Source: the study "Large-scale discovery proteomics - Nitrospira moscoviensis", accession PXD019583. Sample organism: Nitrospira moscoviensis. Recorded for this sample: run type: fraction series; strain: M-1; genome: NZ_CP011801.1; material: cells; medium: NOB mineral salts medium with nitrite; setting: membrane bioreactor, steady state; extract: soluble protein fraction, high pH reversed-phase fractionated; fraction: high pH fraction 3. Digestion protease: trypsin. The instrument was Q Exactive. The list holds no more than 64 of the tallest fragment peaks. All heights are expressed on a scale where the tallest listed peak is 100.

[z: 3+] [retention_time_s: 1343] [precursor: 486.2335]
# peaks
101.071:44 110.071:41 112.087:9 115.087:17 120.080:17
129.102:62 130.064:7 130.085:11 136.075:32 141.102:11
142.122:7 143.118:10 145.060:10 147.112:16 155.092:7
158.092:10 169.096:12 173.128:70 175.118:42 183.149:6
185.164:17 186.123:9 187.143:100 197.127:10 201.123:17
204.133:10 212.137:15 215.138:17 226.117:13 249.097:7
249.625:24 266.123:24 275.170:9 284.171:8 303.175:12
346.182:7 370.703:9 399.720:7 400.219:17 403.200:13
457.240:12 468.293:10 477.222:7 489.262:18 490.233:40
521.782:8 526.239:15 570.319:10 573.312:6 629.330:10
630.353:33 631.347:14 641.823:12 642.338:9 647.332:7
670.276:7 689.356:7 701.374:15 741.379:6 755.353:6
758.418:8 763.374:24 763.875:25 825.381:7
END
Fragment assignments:
101.071	imm Q
110.071	imm H
120.080	imm F
129.102	y1-H2O
130.085	y1-NH3
136.075	imm Y
147.112	y1
249.097	b2-NH3
266.123	b2
284.171	y2
526.239	b4
573.312	y5
642.338	y6-H2O
Top hit: HQPYVGDSAFAHK (confidence 0.90)
Mods: none; Formula: C66H93N19O19; Monoisotopic mass: 1455.6895 Da; Error: -7.4 ppm; Matched intensity: 27%; Bond coverage: 5 of 12; Species: Nitrospira moscoviensis; Neutral mass: 1455.679 Da
Likely interfering peptide: KQAEIQLGTPASSK (3+, m/z 486.60): b4 457.240, y5 489.262, b5 570.319, y7 647.332